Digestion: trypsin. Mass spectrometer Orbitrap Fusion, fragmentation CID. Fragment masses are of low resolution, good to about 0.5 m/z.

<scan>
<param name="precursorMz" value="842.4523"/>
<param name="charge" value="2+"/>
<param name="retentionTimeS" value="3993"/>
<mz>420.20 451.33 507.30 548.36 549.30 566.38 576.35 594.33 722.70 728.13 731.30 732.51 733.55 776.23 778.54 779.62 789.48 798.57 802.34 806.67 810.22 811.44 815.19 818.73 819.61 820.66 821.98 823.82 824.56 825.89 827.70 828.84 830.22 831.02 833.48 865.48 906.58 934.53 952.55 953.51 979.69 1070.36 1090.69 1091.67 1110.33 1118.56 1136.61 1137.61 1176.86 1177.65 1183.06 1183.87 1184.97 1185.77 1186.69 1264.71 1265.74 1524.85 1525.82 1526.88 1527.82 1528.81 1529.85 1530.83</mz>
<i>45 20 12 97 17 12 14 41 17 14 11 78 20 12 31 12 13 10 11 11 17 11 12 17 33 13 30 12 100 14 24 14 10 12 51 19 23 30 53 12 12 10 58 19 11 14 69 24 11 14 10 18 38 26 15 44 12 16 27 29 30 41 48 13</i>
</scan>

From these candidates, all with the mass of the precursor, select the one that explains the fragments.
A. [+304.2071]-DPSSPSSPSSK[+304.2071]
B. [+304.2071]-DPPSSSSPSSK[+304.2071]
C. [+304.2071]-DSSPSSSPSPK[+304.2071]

The answer is C. The number of matched b and y ions is 4 for A, 5 for B and 15 for C.

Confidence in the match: 99%
Peak assignments:
y1 451.33
y2 548.36
y4 732.51
y5 819.61
y6 906.58
y8 1090.69
y9 1177.65
y10 1264.71
b1 420.20
b2 507.30
b3 594.33
b5 778.54
b6 865.48
b7 952.55
b9 1136.61
b3-18 576.35
b7-18 934.53
b9-18 1118.56
a3 566.38
precursor-18^2 833.48
y2 isotope 549.30
y4 isotope 733.55
b5 isotope 779.62
y5 isotope 820.66
b7 isotope 953.51
y8 isotope 1091.67
b9 isotope 1137.61
y10 isotope 1265.74